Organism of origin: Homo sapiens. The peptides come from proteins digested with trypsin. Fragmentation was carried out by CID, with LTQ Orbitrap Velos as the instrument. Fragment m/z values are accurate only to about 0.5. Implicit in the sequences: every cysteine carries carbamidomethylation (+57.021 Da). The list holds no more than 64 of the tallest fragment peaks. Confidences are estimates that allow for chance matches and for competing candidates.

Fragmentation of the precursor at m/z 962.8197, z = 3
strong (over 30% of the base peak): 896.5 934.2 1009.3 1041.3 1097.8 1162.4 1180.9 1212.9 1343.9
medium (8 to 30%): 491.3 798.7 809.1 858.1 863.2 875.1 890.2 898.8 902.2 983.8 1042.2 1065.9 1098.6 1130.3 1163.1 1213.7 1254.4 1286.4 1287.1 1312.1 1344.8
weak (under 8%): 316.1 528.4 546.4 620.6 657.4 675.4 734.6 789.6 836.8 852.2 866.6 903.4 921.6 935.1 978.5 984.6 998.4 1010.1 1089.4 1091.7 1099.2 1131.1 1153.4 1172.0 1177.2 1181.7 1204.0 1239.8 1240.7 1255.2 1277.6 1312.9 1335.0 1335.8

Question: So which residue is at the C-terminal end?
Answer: Lysine, i.e. K.

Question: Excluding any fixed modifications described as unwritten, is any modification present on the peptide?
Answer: Yep: oxidation on M18.

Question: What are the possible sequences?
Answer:
1. SLDFTELDVAAEKIDRFM(+15.99)QAVTGWK, confident, 99%

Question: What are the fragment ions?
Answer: 491.3 -> y4, 675.4 -> b6-H2O, 734.6 -> y12²⁺, 798.7 -> y13²⁺, 809.1 -> y21³⁺, 858.1 -> y22³⁺, 863.2 -> y14²⁺, 896.5 -> y23³⁺, 898.8 -> y15²⁺, 921.6 -> b8, 934.2 -> y16²⁺, 983.8 -> y17²⁺, 1041.3 -> y18²⁺, 1091.7 -> b10, 1097.8 -> y19²⁺, 1162.4 -> y20²⁺ or b11, 1212.9 -> y21²⁺, 1239.8 -> y10, 1240.7 -> y10 isotope, 1286.4 -> y22²⁺, 1343.9 -> y23²⁺

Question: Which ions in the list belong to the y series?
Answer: y4, y10, y12, y13, y14, y15, y16, y17, y18, y19, y21, y22 and y23.

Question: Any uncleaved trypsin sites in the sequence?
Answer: Missed after K13 and R16; count 2.

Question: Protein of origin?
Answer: Angiotensinogen (AGT, P01019), residues 229 to 253.

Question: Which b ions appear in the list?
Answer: b8 and b10.